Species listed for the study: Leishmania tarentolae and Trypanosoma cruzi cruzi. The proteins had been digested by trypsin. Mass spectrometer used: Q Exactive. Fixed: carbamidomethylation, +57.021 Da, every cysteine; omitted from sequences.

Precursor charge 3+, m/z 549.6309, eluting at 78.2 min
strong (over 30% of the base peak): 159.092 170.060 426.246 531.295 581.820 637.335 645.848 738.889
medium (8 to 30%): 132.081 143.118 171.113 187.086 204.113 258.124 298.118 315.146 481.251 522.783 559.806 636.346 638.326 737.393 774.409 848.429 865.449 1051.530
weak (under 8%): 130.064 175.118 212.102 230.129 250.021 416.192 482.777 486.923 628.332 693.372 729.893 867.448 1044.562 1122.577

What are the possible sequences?
VAWQTPVARPDGPPR
P(correct): 0.99

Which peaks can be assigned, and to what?
143.118,a2
159.092,immonium W
171.113,b2
175.118,y1
230.129,int(AW-CO)
258.124,int(AW)
315.146,int(WQ)
416.192,int(WQT)
426.246,y4
522.783,y10-NH3^2+
531.295,y10^2+
581.820,y11^2+
636.346,int(PVARPD)
637.335,y12-NH3^2+
638.326,y6
645.848,y12^2+
729.893,y13-H2O^2+
738.889,y13^2+
774.409,y14^2+
848.429,y8-NH3
1044.562,y10-NH3

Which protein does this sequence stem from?
Uncharacterized protein (ECC02_004773, A0A7J6Y819, Trypanosoma cruzi), residues 520 to 534 (not unique: other genes encoding it, 3).